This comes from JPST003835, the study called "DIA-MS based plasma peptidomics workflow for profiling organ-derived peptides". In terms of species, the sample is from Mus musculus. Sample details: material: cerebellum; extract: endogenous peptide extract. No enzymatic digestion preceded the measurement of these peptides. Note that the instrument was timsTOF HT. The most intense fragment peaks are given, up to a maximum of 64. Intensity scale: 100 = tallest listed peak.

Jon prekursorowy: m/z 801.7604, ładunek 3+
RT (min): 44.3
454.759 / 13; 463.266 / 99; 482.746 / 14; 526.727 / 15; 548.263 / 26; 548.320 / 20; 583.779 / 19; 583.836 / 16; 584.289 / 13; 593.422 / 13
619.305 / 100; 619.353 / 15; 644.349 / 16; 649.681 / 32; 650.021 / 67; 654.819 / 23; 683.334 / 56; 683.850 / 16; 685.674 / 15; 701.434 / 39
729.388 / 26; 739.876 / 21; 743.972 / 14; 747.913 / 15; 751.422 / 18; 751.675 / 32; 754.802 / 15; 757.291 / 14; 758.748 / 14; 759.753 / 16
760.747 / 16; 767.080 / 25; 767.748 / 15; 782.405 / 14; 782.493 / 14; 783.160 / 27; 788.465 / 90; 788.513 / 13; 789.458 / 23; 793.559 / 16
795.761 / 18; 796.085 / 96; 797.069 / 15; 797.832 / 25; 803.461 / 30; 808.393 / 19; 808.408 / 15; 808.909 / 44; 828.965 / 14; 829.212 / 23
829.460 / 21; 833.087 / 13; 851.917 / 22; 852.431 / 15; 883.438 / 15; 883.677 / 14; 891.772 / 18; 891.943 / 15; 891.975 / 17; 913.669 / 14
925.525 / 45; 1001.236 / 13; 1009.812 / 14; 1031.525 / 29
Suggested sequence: [+42.0106]-SVIDHVRDMAAAGLHSNVRLLS
Confidence: 0.90
Could also be: n/a
Modifications: acetylation on the N-terminus; Molecular formula: C102H171N33O32S; Monoisotopic mass: 2402.2489 Da; Precursor mass error: +4.4 ppm; Matched intensity: 49%; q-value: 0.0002; Taxon: Mus musculus; Residues whose order the peaks leave open: V2-I3, D4-D8, N17-S22
Annotation:
y8-NH3^2	454.759
y8^2	463.266
b8^2	482.746
b9^2	548.263
y10^2	548.320
b10^2	583.779
y11^2	583.836
b11^2	619.305
y12^2	619.353
b12^2	654.819
b13^2	683.334
y6	701.434
b14^2	739.876
y21^3	758.748
y7	788.465
prec-H2O^3	795.761
prec-NH3^3	796.085
b15^2	808.408
b16^2	851.917
y8	925.525
y19^2	1031.525